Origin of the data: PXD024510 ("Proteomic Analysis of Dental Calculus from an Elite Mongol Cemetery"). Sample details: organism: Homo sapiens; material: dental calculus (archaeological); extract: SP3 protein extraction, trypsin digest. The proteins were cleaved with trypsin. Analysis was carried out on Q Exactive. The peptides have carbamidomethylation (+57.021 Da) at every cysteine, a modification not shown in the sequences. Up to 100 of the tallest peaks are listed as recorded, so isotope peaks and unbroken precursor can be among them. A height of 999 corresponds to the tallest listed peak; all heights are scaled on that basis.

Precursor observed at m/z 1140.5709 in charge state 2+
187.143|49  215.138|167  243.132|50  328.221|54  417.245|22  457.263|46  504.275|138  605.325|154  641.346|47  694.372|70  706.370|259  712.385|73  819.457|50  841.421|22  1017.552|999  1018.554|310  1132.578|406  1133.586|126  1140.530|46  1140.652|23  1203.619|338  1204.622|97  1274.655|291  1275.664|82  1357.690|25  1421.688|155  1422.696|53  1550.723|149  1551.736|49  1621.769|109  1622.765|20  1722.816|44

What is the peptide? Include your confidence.
* TLLETTAQ(deam)M(ox)AADPTLTTSAQAK (99%)

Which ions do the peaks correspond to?
y4 417.245; y5 504.275; y6 605.325; y7 706.370; y8 819.457; y10 1017.552; y11 1132.578; y12 1203.619; y13 1274.655; y14 1421.688; y15 1550.723; y16 1621.769; y17 1722.816; b2 215.138; b3 328.221; b4 457.263; y14-CH4SO 1357.690; b6-H2O 641.346; b7-H2O 712.385; b8-H2O 841.421; a2 187.143; LE internal 243.132; y10+i 1018.554; y11+i 1133.586; y12+i 1204.622; y13+i 1275.664; y14+i 1422.696; y15+i 1551.736; y16+i 1622.765